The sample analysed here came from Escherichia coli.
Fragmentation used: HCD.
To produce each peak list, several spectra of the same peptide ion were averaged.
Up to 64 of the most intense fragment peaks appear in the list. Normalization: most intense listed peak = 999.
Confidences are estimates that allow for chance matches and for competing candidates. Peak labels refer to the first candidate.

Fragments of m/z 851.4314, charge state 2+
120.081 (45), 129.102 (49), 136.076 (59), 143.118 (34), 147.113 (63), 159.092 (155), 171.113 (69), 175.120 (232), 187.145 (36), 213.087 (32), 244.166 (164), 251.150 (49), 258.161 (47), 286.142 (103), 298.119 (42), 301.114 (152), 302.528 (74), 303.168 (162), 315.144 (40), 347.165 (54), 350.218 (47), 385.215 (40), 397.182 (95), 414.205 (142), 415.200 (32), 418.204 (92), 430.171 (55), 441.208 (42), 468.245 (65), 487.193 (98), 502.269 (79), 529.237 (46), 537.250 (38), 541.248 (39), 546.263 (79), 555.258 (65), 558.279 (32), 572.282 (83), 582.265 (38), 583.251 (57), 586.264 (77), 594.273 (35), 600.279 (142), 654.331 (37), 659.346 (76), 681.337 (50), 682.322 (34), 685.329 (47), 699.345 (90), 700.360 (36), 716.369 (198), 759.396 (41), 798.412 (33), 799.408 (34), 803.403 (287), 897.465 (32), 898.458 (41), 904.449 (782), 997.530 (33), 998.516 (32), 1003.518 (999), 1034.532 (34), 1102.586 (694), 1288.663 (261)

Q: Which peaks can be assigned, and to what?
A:
| m/z | ion |
|---|---|
| 175.120 | y1 |
| 347.165 | y3 |
| 418.204 | y4 |
| 546.263 | y5 |
| 659.346 | y6 |
| 716.369 | y7 |
| 803.403 | y8 |
| 904.449 | y9 |
| 1003.518 | y10 |
| 502.269 | y10^2 |
| 1102.586 | y11 |
| 1288.663 | y12 |
| 171.113 | b2 |
| 286.142 | b3 |
| 414.205 | b4 |
| 600.279 | b5 |
| 699.345 | b6 |
| 798.412 | b7 |
| 529.237 | y5-NH3 |
| 700.360 | y13-NH3^2 |
| 582.265 | b5-H2O |
| 583.251 | b5-NH3 |
| 681.337 | b6-H2O |
| 682.322 | b6-NH3 |
| 143.118 | a2 |
| 572.282 | a5 |
| 301.114 | int GDQ |
| 315.144 | int QW |
| 430.171 | int DQW |
| 487.193 | int GDQW |
| 159.092 | imm W |
| 799.408 | b7 13C |

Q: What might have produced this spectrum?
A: IGDQWVVTSGLQAGDR [near certain]

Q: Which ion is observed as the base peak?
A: The identity of the m/z 1003.518 peak is y10: the last 10 residues (VTSGLQAGDR), charge 1+.

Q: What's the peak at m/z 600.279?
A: It is b5 at m/z 600.279: the first 5 residues (IGDQW), charge 1+.

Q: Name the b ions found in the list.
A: b2, b3, b4, b5, b6 and b7.

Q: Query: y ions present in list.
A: y1, y3, y4, y5, y6, y7, y8, y9, y10, y11 and y12.